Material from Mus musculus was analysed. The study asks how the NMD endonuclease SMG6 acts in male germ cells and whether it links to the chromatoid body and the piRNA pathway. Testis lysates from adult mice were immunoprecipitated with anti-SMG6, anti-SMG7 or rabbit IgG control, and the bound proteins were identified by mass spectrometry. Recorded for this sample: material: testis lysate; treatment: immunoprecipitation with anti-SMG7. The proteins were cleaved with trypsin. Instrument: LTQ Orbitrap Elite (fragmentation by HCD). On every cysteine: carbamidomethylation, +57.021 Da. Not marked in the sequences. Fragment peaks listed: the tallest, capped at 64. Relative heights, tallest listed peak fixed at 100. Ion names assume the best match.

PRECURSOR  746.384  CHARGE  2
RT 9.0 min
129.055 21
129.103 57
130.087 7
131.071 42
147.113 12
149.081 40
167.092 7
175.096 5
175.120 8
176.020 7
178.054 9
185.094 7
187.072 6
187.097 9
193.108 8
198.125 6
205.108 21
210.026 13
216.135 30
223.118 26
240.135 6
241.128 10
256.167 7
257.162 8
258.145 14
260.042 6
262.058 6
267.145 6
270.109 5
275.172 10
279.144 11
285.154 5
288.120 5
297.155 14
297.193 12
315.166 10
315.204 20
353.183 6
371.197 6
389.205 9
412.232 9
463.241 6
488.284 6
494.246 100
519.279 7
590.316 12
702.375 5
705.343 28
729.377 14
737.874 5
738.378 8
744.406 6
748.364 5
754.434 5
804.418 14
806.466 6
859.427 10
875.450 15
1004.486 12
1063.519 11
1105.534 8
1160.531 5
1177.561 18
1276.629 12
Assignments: 147.113 [y1], 275.172 [y2], 488.284 [y4], 744.406 [y6], 859.427 [y7], 1063.519 [y9], 1177.561 [y10], 1276.629 [y11], 216.135 [b2], 315.204 [b3], 748.364 [b7], 1004.486 [b9], 129.103 [y1-H2O], 130.087 [y1-NH3], 257.162 [y2-H2O], 258.145 [y2-NH3], 1160.531 [y10-NH3], 198.125 [b2-H2O], 297.193 [b3-H2O], 737.874 [parent-NH3++], 738.378 [parent-NH3++ isotope]
Interpretation: SKVNGFDQQNVQK
Probability: 99%
Mods: none; Molecular formula: C63H102N20O22; Monoisotopic mass: 1490.7478 Da; Bond coverage: 8 of 12; Species: Mus musculus; Stretches of unproven order: S1-K2, G5-F6, N10-V11
Probably co-isolated: GETTTEAVDAATAEK (2+), giving 187.072 [b2], 288.120 [b3], 519.279 [y5], 590.316 [y6], 705.343 [y7], 875.450 [y9], 1105.534 [y11]